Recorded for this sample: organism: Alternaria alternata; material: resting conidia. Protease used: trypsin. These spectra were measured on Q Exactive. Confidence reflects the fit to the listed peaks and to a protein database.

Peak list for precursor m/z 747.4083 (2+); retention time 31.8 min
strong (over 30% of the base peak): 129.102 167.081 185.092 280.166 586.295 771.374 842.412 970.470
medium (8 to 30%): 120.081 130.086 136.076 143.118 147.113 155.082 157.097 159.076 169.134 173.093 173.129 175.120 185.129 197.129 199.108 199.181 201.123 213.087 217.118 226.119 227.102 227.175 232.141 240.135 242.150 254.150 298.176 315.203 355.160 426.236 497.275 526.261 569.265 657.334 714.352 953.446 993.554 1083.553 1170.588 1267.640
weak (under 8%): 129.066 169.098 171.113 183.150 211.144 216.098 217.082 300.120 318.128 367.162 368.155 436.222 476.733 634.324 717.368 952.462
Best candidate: LLPSLQAGGAPGAEGR - 99%
PTMs: none
Molecular formula: C64H108N20O21
Share of listed intensity explained: 73%
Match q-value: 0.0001
Observed mass: 1492.802 Da
Specificity: one end was not made by the enzyme
Order taken from the database: P11-E14
Fragment annotation: 771.374 [y9] | 842.412 [y10] | 586.295 [y6] | 185.092 [PS internal] | 970.470 [y11] | 280.166 [LPS-H2O internal] | 167.081 [PS-H2O internal] | 232.141 [y2] | 426.236 [PSLQ internal] | 199.181 [a2] | 714.352 [y8] | 953.446 [y11-NH3] | 298.176 [LPS internal] | 1267.640 [y14] | 157.097 [PS-CO internal] | 173.129 [SL-CO internal] | 1083.553 [y12] | 201.123 [SL internal] | 1170.588 [y13] | 175.120 [y1] | 226.119 [GAP internal] | 242.150 [LQ internal] | 569.265 [y6-NH3] | 497.275 [PSLQA internal] | 657.334 [y7] | 227.175 [b2] | 155.082 [PG internal] | 355.160 [PGAE internal] | 634.324 [y14++] | 952.462 [y11-H2O] | 183.150 [LP-CO internal] | 211.144 [LP internal] | 169.098 [AP internal] | 129.066 [AG internal] | 476.733 [y11-H2O++]